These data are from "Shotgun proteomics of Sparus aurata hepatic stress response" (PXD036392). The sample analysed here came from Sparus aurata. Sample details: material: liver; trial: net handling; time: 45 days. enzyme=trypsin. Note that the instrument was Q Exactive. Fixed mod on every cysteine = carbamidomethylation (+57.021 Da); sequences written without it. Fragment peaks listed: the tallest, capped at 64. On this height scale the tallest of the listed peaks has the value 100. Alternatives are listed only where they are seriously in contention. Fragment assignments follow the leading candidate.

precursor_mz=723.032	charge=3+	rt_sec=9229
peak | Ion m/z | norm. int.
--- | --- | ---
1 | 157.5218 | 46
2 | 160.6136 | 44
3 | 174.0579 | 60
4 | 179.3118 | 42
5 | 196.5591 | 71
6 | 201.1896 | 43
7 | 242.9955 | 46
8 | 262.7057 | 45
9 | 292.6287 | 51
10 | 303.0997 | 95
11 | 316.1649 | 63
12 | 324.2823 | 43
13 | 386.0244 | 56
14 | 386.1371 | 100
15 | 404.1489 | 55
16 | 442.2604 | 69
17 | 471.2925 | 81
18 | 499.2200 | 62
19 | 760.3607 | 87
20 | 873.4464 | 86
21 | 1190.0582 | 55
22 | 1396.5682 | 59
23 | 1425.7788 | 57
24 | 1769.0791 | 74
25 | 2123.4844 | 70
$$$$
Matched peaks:
| m/z | ion |
|---|---|
| 386.1371 | b3-H2O |
| 303.0997 | b2 |
| 760.3607 | y6 |
| 873.4464 | y7 |
| 471.2925 | y4 |
| 316.1649 | y5^2 |
| 499.2200 | b4-H2O |
| 174.0579 | b1 |
| 404.1489 | b3 |
Peptide call: (ac)-METLYSIPFAVLECPNIK
Certainty: strong, 90%
Chemical formula: C99H155N21O29S2 | Calculated monoisotopic mass: 2166.0741 Da | Matched intensity: 44% | Observed mass: 2166.074 Da | Residues whose order the peaks leave open: L4-V11, P15-K18